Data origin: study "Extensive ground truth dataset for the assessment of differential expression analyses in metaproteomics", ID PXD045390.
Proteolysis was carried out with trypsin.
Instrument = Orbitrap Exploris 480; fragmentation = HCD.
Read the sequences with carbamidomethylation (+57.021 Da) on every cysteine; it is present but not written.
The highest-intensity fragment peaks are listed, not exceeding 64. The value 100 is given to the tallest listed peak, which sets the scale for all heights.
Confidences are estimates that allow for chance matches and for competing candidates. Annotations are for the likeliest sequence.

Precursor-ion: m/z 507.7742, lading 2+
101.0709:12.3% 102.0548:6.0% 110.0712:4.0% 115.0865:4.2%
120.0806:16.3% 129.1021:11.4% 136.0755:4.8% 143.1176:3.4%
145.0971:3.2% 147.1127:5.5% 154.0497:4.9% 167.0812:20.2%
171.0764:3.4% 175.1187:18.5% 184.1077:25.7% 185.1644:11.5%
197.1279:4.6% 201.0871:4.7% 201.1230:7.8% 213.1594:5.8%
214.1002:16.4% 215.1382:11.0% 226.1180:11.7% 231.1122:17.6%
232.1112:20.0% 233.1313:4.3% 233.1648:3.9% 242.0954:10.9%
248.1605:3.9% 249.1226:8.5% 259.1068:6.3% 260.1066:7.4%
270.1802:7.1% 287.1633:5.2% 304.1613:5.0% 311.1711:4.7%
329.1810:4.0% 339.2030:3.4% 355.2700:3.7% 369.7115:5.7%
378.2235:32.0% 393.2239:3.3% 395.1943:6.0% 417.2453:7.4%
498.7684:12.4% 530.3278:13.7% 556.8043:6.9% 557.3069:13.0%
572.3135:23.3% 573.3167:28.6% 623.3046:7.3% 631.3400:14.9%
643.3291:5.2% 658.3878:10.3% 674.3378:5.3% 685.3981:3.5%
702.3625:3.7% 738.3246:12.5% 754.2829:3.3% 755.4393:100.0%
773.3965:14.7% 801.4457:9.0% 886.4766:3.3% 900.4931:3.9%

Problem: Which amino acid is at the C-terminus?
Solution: Arginine, i.e. R.

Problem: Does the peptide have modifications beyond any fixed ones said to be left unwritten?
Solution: No reportable modification.

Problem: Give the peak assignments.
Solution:
a1 101.0709
imm. E 102.0548
y1 175.1187
a2 232.1112
b2-H2O 242.0954
b2 260.1066
y2 304.1613
internal PQL 339.2030
y6-NH3^2 369.7115
y6^2 378.2235
y3 417.2453
parent-H2O^2 498.7684
y4 530.3278
y5 658.3878
y6 755.4393
y7 886.4766

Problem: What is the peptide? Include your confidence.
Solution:
#1 QMPQLIER (confidence 99%)

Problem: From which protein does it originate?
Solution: DNA gyrase subunit B (gyrB1, Q1MNE5, Rhizobium johnstonii), residues 529 to 536; the same sequence is also encoded elsewhere (other genes: 1).

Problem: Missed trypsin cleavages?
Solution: No site was missed.